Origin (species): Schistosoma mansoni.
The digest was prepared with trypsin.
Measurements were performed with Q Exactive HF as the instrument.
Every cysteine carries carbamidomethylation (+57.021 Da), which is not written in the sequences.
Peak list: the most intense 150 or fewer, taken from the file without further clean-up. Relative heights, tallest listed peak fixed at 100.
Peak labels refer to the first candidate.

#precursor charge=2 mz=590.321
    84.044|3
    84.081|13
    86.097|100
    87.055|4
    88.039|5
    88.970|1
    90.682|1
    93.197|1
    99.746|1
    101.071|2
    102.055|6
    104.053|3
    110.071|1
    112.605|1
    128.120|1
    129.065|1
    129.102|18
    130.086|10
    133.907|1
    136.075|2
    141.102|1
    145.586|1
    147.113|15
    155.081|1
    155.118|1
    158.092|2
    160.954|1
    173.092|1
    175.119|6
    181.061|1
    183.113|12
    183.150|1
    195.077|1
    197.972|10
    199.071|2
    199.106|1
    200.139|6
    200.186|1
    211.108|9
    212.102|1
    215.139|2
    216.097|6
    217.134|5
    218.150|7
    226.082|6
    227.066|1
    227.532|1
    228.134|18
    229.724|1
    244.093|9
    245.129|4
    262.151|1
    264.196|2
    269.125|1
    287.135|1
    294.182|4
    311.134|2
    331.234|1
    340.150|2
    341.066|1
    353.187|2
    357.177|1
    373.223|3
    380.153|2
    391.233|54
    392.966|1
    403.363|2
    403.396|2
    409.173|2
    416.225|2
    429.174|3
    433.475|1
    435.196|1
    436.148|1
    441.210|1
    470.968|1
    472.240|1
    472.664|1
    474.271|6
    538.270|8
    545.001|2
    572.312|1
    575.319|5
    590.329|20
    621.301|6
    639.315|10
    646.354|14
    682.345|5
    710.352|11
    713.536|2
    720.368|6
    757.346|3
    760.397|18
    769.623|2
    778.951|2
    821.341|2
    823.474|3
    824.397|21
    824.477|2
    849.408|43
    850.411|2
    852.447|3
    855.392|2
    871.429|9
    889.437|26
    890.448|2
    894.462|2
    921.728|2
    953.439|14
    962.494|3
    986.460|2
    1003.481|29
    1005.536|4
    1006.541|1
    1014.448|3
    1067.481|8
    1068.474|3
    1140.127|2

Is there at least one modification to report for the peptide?
No, there is none to report.

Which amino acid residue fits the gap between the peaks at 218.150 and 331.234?
The separation is 113.084, consistent with leucine or isoleucine (L/I) at residue mass 113.084.

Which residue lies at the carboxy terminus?
K (lysine).

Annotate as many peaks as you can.
84.044  E-H2O immonium
84.081  K-NH3 immonium
86.097  L/I immonium
88.039  D immonium
102.055  E immonium
129.102  y1-H2O
130.086  y1-NH3
136.075  Y immonium
147.113  y1
200.139  y2-H2O
218.150  y2
331.234  y3
441.210  b4-NH3
621.301  b5
720.368  b6
849.408  b7
850.411  b7 iso1
962.494  b8

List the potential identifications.
* SRDVYVEIAK | near certain, 99%
Likely interfering peptide: INENATM(ox)PFK, 2+, precursor 590.79. Ions: b2 228.134, y2 294.182, b3 357.177, y3 391.233, y4 538.270, y5 639.315, y6 710.352, y7 824.397, y8 953.439, y9 1067.481